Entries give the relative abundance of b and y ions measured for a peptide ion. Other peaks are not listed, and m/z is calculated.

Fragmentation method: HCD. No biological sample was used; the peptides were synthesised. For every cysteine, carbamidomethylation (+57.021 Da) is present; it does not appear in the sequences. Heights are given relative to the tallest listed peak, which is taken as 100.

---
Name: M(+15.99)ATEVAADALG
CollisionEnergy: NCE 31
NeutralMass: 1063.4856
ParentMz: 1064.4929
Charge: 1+
masses: [189.123,219.080,320.127,449.170,548.238,619.276,690.313,805.340,876.377,989.461]
heights: [2,76,31,100,68,48,25,45,37,6]
assignment: ["y2","b2","b3","b4","b5","b6","b7","b8","b9","b10"]

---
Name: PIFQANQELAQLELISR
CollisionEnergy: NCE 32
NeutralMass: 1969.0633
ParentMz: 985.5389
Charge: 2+
masses: [175.119,211.144,262.151,358.213,375.235,486.271,488.319,557.308,617.362,671.351,730.446,799.410,858.504,880.471,928.452,929.541,1041.536,1042.625,1112.573,1171.668,1240.632,1299.727,1413.770,1482.759,1484.807,1595.843,1612.865,1759.934]
heights: [19,100,42,44,44,41,38,30,30,11,33,10,37,4,9,77,7,56,8,56,4,38,66,2,65,9,24,17]
assignment: ["y1","b2","y2","b3","y3","b4","y4","b5","y5","b6","y6","b7","y7","y15^2","b8","y8","b9","y9","b10","y10","b11","y11","y12","b13","y13","b14","y14","y15"]

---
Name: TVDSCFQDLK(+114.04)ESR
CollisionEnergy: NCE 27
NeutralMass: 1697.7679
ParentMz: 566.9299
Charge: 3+
masses: [175.119,201.123,262.151,316.150,391.194,431.225,568.788,633.331,648.804,692.320,746.416,749.833,799.367,861.442,989.501,1136.569]
heights: [10,43,13,5,20,3,11,30,20,15,21,100,9,43,32,24]
assignment: ["y1","b2","y2","b3","y3","y6^2","y8^2","y4","y9^2","y10^2","y5","y11^2","y12^2","y6","y7","y8"]

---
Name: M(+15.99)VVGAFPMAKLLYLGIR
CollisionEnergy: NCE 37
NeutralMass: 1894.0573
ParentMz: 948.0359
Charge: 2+
masses: [175.119,247.111,346.180,474.238,621.372,637.886,711.421,734.456,847.540,975.635,1046.672,1177.713,1274.765,1421.834,1492.871,1549.892,1648.961]
heights: [11,21,14,5,9,12,9,8,14,8,21,5,100,22,5,35,17]
assignment: ["y1","b2","b3","b5","y5","y11^2","y12^2","y6","y7","y8","y9","y10","y11","y12","y13","y14","y15"]

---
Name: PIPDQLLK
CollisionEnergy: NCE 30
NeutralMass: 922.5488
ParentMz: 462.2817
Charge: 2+
masses: [147.113,211.144,260.197,357.213,373.281,501.340,616.366,713.419,826.503]
heights: [6,23,3,13,3,7,3,100,4]
assignment: ["y1","b2","y2","y6^2","y3","y4","y5","y6","y7"]

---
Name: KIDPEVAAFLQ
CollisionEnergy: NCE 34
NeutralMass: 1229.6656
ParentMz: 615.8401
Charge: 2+
masses: [147.076,260.160,341.692,357.213,377.211,407.229,412.729,682.377,753.414,824.451,971.520,1084.604]
heights: [100,44,1,10,8,3,4,10,15,40,35,11]
assignment: ["y1","y2","b6^2","b3","b7^2","y3","b8^2","b6","b7","b8","b9","b10"]

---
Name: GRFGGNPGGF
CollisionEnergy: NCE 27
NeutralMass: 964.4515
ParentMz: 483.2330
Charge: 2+
masses: [166.086,214.130,223.108,280.129,295.146,343.672,372.183,377.182,400.694,589.284,686.337,743.358,800.380]
heights: [45,2,32,4,2,10,21,57,12,100,1,47,50]
assignment: ["y1","b2","y2","y3","b6^2","b7^2","b8^2","y4","b9^2","b6","b7","b8","b9"]